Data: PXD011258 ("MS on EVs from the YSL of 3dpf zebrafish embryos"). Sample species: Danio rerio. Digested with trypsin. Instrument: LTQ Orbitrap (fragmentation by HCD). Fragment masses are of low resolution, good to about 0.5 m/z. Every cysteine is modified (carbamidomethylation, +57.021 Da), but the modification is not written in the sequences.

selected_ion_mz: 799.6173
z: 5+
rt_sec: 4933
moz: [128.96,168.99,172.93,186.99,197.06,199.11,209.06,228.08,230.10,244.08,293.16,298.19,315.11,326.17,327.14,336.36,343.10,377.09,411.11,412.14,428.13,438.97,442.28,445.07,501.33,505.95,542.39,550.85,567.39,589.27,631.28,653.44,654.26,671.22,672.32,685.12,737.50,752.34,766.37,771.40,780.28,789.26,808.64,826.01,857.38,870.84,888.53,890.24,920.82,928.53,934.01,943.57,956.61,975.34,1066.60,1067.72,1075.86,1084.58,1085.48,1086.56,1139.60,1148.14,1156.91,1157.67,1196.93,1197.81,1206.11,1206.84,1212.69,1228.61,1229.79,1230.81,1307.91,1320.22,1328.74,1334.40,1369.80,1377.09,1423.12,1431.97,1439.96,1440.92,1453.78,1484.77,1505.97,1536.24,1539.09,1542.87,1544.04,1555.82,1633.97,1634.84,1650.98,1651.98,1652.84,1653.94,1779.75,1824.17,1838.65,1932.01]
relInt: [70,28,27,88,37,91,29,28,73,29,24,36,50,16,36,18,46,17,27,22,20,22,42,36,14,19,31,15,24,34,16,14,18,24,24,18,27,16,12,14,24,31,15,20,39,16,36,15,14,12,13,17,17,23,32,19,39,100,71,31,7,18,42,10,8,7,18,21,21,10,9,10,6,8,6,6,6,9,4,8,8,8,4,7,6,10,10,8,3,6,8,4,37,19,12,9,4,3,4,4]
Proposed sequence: (+42.01)-AISNNEADAVTLDGGLVYEAGLKPNNLKPVVAEFHGTK
How sure: 0.80
Observed mass: 3993.050 Da
Fragment annotation: 199.11 a2, 209.06 b2-H2O, 336.36 b6^2+, 428.13 b4, 442.28 y4, 445.07 y8^2+, 542.39 b5, 589.27 y5, 653.44 b6-H2O, 654.26 b6-NH3, 671.22 b6, 771.40 y7-H2O or y21^3+, 789.26 y7, 826.01 y15^2+, 857.38 b8, 888.53 y8, 890.24 y16^2+, 928.53 b9, 975.34 y18^2+, 1084.58 y10, 1085.48 y10 M+1, 1156.91 y21^2+, 1206.11 y22^2+, 1212.69 y11, 1230.81 b35^3+, 1307.91 y12-H2O, 1320.22 y25^2+, 1328.74 a13, 1377.09 y26^2+, 1439.96 y13, 1440.92 y13 M+1, 1453.78 b15-NH3, 1484.77 y28^2+, 1555.82 a16, 1633.97 y15-NH3, 1634.84 y15-NH3 M+1, 1650.98 y15, 1651.98 y15 M+1